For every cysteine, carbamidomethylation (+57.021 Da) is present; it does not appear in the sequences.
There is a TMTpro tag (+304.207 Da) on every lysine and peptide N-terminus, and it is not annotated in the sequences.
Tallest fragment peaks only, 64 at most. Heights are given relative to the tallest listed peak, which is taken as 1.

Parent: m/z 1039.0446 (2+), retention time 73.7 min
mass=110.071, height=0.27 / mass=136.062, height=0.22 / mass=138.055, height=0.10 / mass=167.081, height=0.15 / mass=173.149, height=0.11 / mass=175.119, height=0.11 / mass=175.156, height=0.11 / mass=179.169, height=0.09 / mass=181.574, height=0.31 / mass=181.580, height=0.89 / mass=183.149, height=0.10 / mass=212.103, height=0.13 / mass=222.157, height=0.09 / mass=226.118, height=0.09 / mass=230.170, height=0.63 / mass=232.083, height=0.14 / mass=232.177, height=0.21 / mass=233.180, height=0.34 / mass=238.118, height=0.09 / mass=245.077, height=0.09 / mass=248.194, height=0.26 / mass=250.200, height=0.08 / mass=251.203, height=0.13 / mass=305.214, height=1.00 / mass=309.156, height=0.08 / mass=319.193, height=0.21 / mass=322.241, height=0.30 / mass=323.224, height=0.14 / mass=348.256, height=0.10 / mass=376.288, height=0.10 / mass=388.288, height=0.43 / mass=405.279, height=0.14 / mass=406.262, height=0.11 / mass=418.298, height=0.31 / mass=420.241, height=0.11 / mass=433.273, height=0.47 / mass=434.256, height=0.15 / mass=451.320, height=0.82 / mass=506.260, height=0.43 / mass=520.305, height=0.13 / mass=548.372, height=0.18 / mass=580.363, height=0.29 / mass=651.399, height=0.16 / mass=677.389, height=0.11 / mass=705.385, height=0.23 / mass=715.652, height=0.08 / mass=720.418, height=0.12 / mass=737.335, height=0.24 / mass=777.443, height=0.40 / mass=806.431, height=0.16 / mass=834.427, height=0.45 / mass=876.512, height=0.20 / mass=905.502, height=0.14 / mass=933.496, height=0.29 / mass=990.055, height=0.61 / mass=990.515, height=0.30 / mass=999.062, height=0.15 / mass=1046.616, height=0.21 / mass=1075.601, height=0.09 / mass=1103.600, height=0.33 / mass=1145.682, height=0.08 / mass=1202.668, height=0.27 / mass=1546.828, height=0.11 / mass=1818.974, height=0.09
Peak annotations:
451.320,y1
580.363,y2
651.399,y3
433.273,b1
520.305,b2
705.385,b4
834.427,b5
933.496,b6
990.515,b7
1103.600,b8
1202.668,b9
720.418,y4-H3PO4
777.443,y5-H3PO4
876.512,y6-H3PO4
1046.616,y8-H3PO4
1145.682,y9-H3PO4
1546.828,y13-H3PO4
405.279,a1
677.389,a4
806.431,a5
905.502,a6
1075.601,a8
990.055,p-H3PO4^2
305.214,tag ion
Suggested sequence: QSGQEVGLVGS[Phospho]AEK
Assignment confidence: confident, 99%
Molecular formula: C73[13C]14H148N19[15N]4O32P
Calculated mass: 2076.0749 Da
Error: -0.1 ppm
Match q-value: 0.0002
Measured neutral mass: 2076.075 Da
Order taken from the database: G3-Q4, G10-S11

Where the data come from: organism=Mus musculus. Experimental condition: material: bone marrow-derived macrophages. The sample was digested using trypsin. Setup: Orbitrap Eclipse, HCD.